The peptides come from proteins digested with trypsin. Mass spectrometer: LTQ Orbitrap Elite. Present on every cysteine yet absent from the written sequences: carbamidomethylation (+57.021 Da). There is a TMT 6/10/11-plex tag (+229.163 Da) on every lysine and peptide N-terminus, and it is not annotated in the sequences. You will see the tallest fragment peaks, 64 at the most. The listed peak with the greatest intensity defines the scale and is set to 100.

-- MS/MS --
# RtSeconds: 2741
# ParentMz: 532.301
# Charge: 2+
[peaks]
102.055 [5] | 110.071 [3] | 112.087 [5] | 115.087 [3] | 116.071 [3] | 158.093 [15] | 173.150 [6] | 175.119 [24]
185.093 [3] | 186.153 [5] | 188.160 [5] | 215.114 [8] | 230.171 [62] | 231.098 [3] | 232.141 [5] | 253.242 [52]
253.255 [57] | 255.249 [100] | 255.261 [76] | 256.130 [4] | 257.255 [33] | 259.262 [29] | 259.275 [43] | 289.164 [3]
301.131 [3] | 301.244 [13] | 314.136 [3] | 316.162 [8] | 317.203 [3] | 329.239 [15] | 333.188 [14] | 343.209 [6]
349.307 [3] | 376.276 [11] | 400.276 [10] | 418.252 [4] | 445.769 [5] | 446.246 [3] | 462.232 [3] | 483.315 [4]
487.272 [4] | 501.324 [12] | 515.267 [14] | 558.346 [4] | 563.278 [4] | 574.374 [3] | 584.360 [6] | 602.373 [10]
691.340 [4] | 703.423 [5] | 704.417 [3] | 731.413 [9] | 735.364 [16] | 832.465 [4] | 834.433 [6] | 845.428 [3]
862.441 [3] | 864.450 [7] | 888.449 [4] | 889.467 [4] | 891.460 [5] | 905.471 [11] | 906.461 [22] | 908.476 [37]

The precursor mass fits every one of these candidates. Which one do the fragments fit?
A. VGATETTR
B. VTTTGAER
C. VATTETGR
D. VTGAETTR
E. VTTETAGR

Select C (VATTETGR).

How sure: 99%
Matched peaks: imm(E) (102.055); imm(R-17) (112.087); y1-17 (158.093); y1 (175.119); y2-17 (215.114); tag ion (230.171); y2 (232.141); a1 (301.244); y3-17 (316.162); b1 (329.239); y3 (333.188); b2 (400.276); y4 (462.232); b3-18 (483.315); b3 (501.324); y5 (563.278); a4 (574.374); b4-18 (584.360); b4 (602.373); a5 (703.423); b5 (731.413); y7 (735.364); b6 (832.465)